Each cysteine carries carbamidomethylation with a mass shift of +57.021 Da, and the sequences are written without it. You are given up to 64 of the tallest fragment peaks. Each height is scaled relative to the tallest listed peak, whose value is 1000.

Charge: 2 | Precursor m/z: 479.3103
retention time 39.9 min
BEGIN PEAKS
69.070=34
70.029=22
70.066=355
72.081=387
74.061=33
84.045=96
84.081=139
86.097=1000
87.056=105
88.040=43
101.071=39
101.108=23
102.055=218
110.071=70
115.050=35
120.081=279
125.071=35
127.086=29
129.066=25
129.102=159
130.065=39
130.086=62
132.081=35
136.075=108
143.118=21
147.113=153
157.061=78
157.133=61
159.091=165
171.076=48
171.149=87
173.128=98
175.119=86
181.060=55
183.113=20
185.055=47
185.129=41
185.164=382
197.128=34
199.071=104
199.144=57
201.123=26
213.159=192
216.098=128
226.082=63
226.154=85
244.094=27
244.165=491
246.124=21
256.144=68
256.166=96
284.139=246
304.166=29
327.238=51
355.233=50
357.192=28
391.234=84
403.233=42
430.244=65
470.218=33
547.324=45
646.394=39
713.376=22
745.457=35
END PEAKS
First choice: IVVVGVFPK
Confidence: 0.99
Mods: none; Elemental formula: C48H80N10O10; Calculated mass: 956.6059 Da; Mass error: +0.2 ppm; Share of listed intensity explained: 62%; Bonds covered: 6 of 8; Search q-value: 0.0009; Residues whose order the peaks leave open: I1-V2, G5-V6
Assignments: L/I immonium = 86.097 | y2 = 244.165 | V immonium = 72.081 | a2 = 185.164 | P immonium = 70.066 | F immonium = 120.081 | b2 = 213.159 | y1-H2O = 129.102 | y1 = 147.113 | K-NH3 immonium = 84.081 | internal VVG = 256.166 | internal VV-CO = 171.149 | y2-H2O = 226.154 | y3 = 391.234 | y1-NH3 = 130.086 | internal VV = 199.144 | internal VVVG = 355.233 | y5 = 547.324 | internal VGVF = 403.233 | y6 = 646.394 | y7 = 745.457 | internal GVF = 304.166 | K immonium = 101.108

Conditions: The sample was digested using trypsin. The method of fragmentation was HCD.